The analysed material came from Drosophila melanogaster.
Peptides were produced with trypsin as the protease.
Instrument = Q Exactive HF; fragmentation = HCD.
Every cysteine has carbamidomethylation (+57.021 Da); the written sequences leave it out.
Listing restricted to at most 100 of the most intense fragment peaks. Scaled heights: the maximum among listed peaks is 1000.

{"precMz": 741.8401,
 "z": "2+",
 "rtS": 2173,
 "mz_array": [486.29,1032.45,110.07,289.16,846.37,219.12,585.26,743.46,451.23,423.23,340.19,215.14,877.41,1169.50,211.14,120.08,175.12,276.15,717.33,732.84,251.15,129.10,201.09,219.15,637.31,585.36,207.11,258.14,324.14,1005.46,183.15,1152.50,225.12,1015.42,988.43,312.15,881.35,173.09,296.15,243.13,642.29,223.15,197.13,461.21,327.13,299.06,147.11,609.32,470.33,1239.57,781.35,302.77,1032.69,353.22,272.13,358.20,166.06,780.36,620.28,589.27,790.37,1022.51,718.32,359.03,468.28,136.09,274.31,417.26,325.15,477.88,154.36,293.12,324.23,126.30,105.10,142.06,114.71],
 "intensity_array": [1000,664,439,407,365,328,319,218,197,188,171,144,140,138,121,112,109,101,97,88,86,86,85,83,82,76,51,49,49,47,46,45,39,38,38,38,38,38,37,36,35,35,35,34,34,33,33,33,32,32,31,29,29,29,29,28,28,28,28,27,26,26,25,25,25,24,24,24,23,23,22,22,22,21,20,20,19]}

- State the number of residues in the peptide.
  It contains 12 residues.

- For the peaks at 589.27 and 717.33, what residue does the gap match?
  The step is 128.06; glutamine (Q) has residue mass 128.06 and matches it.

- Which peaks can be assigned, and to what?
  y1 +R 175.12, y2 +N 289.16, y4 +GD 461.21, y5 +Q 589.27, y6 +Q 717.33, y7 +E 846.37, y8 +W 1032.45, y9 +H 1169.50, y9++ 585.26, b2 +AE 201.09, b4 +IH 451.23, b5 +W 637.31, y2-NH3 272.13, y8-NH3 1015.42, a2 173.09, a4 423.23, a5 609.32, p-H2O++ 732.84, internal-EI-CO 215.14, internal-IH-CO 223.15, internal-EI-H2O 225.12, internal-EI 243.13, internal-IH 251.15, internal-HW-CO 296.15, internal-HW 324.14, imm(H) 110.07

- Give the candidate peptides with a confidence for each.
  AEIHWEQQGDNR
Confidence: confident, 99%

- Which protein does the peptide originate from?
  Neuroglian (Nrg, P20241), residues 630 to 641; it is shared, with other genes numbering 1.